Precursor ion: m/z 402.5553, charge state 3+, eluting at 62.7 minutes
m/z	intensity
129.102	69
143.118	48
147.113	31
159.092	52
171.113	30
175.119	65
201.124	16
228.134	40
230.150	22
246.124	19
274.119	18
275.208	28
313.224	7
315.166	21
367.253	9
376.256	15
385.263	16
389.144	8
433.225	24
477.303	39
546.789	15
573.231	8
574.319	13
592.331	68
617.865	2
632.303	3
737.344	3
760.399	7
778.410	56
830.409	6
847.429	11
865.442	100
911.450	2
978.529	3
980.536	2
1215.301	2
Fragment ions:
- 147.113: y1
- 275.208: y2
- 376.256: y3
- 477.303: y4
- 592.331: y5
- 778.410: y6
- 865.442: y7
- 433.225: y7(2+)
- 978.529: y8
- 546.789: y10(2+)
- 171.113: b2
- 228.134: b3
- 830.409: b8
- 129.102: y1-H2O
- 230.150: y4-H2O(2+)
- 574.319: y5-H2O
- 760.399: y6-H2O
- 847.429: y7-H2O
- 143.118: a2
- 201.124: internal LS
- 246.124: internal SW-CO
- 274.119: internal SW
- 315.166: internal GGLS
- 389.144: internal SWD
- 159.092: imm(W)
Call: IGGLSWDTTKK
Posterior probability: 99%
Modifications: none | Elemental formula: C54H88N14O17 | Theoretical neutral mass: 1204.6452 Da | Share of listed intensity explained: 86% | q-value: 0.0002 | Cleavage: one end was not made by the enzyme

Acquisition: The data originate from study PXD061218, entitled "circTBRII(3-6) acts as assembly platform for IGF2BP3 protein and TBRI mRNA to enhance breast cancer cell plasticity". The sample under study is from Homo sapiens. The sample: strain: MDA-MB-231; material: cell lysate; extract: RNA pull-down with biotinylated antisense probe, on-bead tryptic digest. Proteolysis was carried out with trypsin. For these measurements the instrument was Orbitrap Exploris 480 and fragmentation was done by HCD.